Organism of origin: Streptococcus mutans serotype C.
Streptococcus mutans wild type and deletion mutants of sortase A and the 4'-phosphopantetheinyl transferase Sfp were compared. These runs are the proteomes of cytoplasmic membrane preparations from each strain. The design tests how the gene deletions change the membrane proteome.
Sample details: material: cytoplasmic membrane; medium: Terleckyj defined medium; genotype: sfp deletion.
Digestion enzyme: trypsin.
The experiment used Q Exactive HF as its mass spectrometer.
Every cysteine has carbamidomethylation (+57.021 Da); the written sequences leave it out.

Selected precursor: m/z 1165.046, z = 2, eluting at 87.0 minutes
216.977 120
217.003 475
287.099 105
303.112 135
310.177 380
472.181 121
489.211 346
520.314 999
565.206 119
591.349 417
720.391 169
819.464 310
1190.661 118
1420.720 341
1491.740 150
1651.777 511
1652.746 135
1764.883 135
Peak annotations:
| m/z | ion |
|---|---|
| 287.099 | internal DNG |
| 303.112 | internal NGM |
| 310.177 | y(2) |
| 520.314 | y(4) |
| 565.206 | b(5) |
| 591.349 | y(5) |
| 720.391 | y(6) |
| 819.464 | y(7) |
| 1190.661 | y(11) |
| 1420.720 | y(13) |
| 1491.740 | y(14) |
| 1651.777 | y(15) |
| 1764.883 | y(16) |
Peptide: FDNGMICATENSAVVEAPIYK
Match confidence: 0.99
Molecular formula: C101H157N25O34S2 | Monoisotopic mass: 2328.0766 Da | Explained intensity: 76% | Protein match: Aldehyde-alcohol dehydrogenase (adhE, A0AAX1K2M4) | Species: Streptococcus mutans | Neutral mass: 2328.077 Da